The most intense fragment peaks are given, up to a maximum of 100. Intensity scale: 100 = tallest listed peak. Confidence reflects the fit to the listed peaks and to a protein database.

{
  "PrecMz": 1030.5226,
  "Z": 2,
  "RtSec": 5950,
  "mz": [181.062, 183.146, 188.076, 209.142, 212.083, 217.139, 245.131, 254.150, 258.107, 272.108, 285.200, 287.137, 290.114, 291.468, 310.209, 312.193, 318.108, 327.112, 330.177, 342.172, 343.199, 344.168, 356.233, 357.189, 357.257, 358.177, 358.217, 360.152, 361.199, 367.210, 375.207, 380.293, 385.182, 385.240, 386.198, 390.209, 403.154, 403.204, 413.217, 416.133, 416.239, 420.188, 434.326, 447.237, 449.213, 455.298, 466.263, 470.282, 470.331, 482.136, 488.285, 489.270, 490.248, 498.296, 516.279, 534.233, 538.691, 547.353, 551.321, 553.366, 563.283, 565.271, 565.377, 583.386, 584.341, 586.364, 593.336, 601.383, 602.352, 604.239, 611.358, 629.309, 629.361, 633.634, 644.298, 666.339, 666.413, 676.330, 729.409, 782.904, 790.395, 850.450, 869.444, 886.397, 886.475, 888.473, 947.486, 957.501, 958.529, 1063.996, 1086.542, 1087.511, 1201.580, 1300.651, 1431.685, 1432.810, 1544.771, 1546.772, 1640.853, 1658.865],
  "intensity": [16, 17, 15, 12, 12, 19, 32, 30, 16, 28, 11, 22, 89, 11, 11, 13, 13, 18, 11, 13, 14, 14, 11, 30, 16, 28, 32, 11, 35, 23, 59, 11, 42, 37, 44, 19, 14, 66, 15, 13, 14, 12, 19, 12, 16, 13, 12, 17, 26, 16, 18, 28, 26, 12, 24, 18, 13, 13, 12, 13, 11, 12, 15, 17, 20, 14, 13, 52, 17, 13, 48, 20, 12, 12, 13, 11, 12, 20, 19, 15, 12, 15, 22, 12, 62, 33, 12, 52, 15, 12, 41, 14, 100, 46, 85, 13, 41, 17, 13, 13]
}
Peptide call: MGTLLLMVDEAPLSVEWR (confident)
Modifications: none
Calculated monoisotopic mass: 2059.0482 Da
Error: -8.5 ppm
Share of listed intensity explained: 45%
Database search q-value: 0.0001
Source protein: Geranylgeranyl transferase type-2 subunit alpha (Rabggta, Q08602)
Protein positions: 271-288
Species: Rattus norvegicus
Precursor neutral mass: 2059.031 Da
Ion assignments: b3-H2O at 272.108; b3 at 290.114; y2-NH3 at 344.168; internal LLM at 358.217; y2 at 361.199; a4 at 375.207; b4-H2O at 385.182; internal GTLL at 385.240; b4 at 403.204; a5 at 488.285; y3 at 490.248; b5 at 516.279; b6-H2O at 611.358; b6 at 629.361; y5 at 676.330; y7-NH3 at 869.444; y7 at 886.475; y8 at 957.501; y9 at 1086.542; y10 at 1201.580; y11 at 1300.651; y12 at 1431.685; y13 at 1544.771; y14-NH3 at 1640.853

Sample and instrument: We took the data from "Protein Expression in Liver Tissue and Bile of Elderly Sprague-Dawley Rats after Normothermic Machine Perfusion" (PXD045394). The origin of the sample is Rattus norvegicus. Conditions of this sample: strain: Sprague-Dawley; material: liver tissue. Enzyme: trypsin. Spectra were acquired on impact II.